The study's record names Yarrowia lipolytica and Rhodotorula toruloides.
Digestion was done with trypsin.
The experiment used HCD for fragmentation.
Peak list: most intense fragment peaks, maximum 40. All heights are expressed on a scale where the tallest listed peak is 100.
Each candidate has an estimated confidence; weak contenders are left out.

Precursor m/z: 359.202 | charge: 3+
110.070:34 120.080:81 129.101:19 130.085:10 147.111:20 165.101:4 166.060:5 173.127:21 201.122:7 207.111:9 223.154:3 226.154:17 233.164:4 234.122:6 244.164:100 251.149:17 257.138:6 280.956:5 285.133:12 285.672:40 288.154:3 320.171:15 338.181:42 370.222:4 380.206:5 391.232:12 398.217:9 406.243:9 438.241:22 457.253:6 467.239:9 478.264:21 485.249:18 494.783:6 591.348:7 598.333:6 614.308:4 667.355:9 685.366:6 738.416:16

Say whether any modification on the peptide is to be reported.
Negative.

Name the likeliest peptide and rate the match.
SLHFLSFPK 0.99

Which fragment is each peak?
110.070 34 Imm-H
120.080 81 Imm-F
129.101 19 y1-H2O
130.085 10 y1-NH3
147.111 20 y1
165.101 4 ?
166.060 5 ?
173.127 21 a2
201.122 7 b2
207.111 9 ?
223.154 3 int(LH-CO)
226.154 17 y2-H2O
233.164 4 ?
234.122 6 b4-H2O^2+
244.164 100 y2
251.149 17 int(LH)
257.138 6 int(HF-CO)
280.956 5 ?
285.133 12 int(HF)
285.672 40 ?
288.154 3 ?
320.171 15 b3-H2O
338.181 42 b3
370.222 4 ?
380.206 5 ?
391.232 12 y3
398.217 9 int(LHF)
406.243 9 ?
438.241 22 y7^2+
457.253 6 a4
467.239 9 b4-H2O
478.264 21 y4
485.249 18 b4
494.783 6 y8^2+
591.348 7 y5
598.333 6 b5
614.308 4 ?
667.355 9 b6-H2O
685.366 6 b6
738.416 16 y6